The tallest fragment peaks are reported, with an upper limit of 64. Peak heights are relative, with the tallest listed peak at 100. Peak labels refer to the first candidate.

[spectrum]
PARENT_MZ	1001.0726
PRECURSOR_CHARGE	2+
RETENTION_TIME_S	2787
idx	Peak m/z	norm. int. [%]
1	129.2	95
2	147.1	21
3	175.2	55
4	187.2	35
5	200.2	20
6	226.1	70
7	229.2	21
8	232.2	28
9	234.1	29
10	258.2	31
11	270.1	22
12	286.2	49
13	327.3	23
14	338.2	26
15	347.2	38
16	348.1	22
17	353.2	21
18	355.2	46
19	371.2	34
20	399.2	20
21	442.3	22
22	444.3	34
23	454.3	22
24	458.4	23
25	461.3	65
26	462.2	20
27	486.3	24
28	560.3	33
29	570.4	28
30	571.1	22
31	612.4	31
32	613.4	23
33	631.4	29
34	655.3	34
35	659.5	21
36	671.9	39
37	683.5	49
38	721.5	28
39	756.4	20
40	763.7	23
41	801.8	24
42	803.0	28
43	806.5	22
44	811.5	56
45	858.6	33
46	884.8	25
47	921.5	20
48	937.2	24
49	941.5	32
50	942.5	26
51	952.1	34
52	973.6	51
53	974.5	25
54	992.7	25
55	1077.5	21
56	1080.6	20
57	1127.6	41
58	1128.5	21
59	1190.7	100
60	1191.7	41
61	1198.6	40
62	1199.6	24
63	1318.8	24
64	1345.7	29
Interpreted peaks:
- y1-H2O+, 129.2
- y1+, 147.1
- y2+, 234.1
- b3-H2O+, 353.2
- b3+, 371.2
- y4-NH3+, 444.3
- y4+, 461.3
- y4+ isotope, 462.2
- y5+, 560.3
- b5+, 570.4
- y6+, 659.5
- b12++, 671.9
- b6+, 683.5
- b13++, 721.5
- b7+, 811.5
- b16++, 884.8
- y8+, 921.5
- y17++, 937.2
- b10+, 1080.6
- y11+, 1190.7
- y11+ isotope, 1191.7
- y12+, 1318.8
Candidate peptides: {"KIEQALKPGDYVVVQVSK": "99%"}
Mods: none | Bonds covered: 11 of 17 | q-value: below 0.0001 | Residues the ladder does not order: I2-E3, Q4-A5, P8-D10, Y11-V12, Q15-V16

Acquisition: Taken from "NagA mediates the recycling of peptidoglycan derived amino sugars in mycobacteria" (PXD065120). The sample originates from Mycolicibacterium smegmatis. Recorded for this sample: material: whole cells; medium: Middlebrook 7H9; time: mid-exponential phase (OD600 0.8); genotype: wild type. Cleavage enzyme: trypsin. Acquisition instrument: Orbitrap Fusion. Low-resolution MS/MS; allow 0.5 m/z on fragment masses.